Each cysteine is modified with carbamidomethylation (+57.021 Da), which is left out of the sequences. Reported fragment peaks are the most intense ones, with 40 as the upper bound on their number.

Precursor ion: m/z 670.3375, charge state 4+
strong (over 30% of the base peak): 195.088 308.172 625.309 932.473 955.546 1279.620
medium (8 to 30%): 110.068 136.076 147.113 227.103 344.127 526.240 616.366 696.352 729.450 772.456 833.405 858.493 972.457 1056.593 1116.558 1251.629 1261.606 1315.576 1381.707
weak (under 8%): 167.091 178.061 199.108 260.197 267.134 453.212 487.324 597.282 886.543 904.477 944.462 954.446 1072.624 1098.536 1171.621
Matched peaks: 147.113 = y1 +K; 260.197 = y2 +L; 487.324 = y4 +QV; 616.366 = y5 +E; 729.450 = y6 +L; 858.493 = y7 +E; 955.546 = y8 +P; 1056.593 = y9 +T; 1171.621 = y10 +D; 195.088 = b2 +GH; 308.172 = b3 +I; 696.352 = b7; 833.405 = b8 +H; 932.473 = b9 +V; 1116.558 = b11 +PS; 1279.620 = b12 +Y; 1381.707 = y12-H2O; 1261.606 = b12-H2O; 167.091 = a2; 904.477 = a9; 1251.629 = a12; 199.108 = int(TP); 227.103 = int(PE); 344.127 = int(PMD); 526.240 = int(PGAYH); 625.309 = int(PGAYHV); 136.076 = immonium Y
Plausible peptides:
#1 GHIPGAYHVPSYPMDTPELEQVLK (prob. 99%)
Molecular formula: C122H184N30O36S
Explained intensity: 83%
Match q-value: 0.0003
Neutral mass: 2677.321 Da
Order taken from the database: G1-H2, P4-Y7, P10-S11, P13-M14, Q21-V22

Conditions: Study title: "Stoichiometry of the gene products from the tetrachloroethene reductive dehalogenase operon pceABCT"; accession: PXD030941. Sonication lysis, ultracentrifugation into soluble and membrane fractions, RapiGest, reduction/alkylation, Trypsin/LysC digestion, C18 stage tip; nanoLC C18 150 min gradient on Orbitrap Exploris 480, DDA top10 HCD. Proteolysis was carried out with trypsin. MS instrument: Orbitrap Exploris 480.